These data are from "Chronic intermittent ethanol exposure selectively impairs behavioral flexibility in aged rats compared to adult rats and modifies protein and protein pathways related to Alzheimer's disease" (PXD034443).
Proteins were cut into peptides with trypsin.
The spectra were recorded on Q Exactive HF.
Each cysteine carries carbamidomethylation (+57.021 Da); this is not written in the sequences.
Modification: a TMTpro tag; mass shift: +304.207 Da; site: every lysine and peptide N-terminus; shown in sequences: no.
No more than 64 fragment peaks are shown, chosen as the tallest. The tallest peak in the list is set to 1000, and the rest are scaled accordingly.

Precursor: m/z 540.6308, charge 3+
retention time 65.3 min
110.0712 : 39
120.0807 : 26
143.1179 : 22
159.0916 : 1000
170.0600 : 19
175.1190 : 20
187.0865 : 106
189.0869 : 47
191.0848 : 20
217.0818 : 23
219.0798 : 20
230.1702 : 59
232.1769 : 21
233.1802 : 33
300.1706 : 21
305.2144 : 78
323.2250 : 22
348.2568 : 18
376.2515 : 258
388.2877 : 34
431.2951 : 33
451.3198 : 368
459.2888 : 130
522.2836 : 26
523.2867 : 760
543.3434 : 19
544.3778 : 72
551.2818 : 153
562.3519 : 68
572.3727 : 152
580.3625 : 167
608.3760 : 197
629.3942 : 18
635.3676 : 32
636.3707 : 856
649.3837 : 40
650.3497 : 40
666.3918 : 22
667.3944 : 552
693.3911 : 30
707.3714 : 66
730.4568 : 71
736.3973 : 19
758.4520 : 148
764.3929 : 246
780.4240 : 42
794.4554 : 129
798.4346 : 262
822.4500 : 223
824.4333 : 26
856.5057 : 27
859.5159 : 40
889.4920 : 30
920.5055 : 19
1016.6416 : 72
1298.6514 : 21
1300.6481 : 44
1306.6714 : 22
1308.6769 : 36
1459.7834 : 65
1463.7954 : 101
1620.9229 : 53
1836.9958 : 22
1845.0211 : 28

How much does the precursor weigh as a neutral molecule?
Evaluating 3 × (m/z − 1.00728) gives 1618.871 Da.

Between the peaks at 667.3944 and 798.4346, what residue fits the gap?
The two peaks differ by 131.0402; this matches methionine (M), residue mass 131.0405.

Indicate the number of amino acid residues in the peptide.
Peptide length = 8 residues.

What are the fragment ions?
W immonium	159.09
internal SE-CO	189.09
internal MS-CO	191.08
internal SE	217.08
internal MS	219.08
internal LW	300.17
intact tag	305.21
a1	348.26
b1	376.25
y1	451.32
b2-CH4SO	459.29
b2	523.29
y2-H2O	562.35
b3-CH4SO	572.37
y2	580.36
a3	608.38
b3	636.37
y3-H2O	649.38
y3	667.39
b4-CH4SO	758.45
y4-H2O	780.42
a4	794.46
y4	798.43
b4	822.45
b5-CH4SO	889.49

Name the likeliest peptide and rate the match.
AM[+15.9949]LWMSEK - confident, 99%

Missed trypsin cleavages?
Zero.

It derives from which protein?
ATP-dependent 6-phosphofructokinase, liver type (Pfkl, P30835), residues 682 to 689.

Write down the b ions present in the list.
b1, b2, b3 and b4.